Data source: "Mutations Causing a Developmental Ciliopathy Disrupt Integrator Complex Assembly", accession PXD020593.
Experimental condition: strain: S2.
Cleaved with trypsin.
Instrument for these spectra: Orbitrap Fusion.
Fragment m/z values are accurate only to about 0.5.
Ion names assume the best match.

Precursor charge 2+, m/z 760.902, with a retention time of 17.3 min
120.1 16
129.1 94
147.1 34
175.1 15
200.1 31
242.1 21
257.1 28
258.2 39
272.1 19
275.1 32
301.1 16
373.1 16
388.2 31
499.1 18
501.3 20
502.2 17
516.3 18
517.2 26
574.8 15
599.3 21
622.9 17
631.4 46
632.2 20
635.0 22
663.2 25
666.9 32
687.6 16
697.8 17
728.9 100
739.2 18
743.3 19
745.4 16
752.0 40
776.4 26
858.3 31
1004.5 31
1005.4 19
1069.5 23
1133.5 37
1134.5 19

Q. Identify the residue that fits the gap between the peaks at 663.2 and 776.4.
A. Gap of 113.2 observed, consistent with residue mass 113.1 for leucine or isoleucine (L/I).

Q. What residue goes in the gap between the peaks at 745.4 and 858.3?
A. The distance between the peaks is 112.9, which fits the residue mass of leucine or isoleucine (L/I), 113.1.

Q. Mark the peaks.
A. 129.1 = y1-H2O, 147.1 = y1, 242.1 = b3-H2O, 257.1 = y2-H2O, 275.1 = y2, 373.1 = b7++, 388.2 = y3 or b4, 499.1 = b5-H2O or y4-NH3, 516.3 = y4, 517.2 = b5, 631.4 = y10++, 663.2 = y5, 666.9 = y11++, 745.4 = b7, 752.0 = p-H2O++, 776.4 = y6, 858.3 = b8, 1004.5 = y8, 1133.5 = y9 or b10

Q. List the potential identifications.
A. TSAKEDLLM(ox)QIQK (confidence 99%)

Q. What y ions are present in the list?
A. y1, y2, y4, y5, y6, y8, y10 and y11.

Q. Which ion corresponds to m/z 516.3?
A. Assignment for m/z 516.3: y4, i.e. the last 4 residues (QIQK), charge 1+.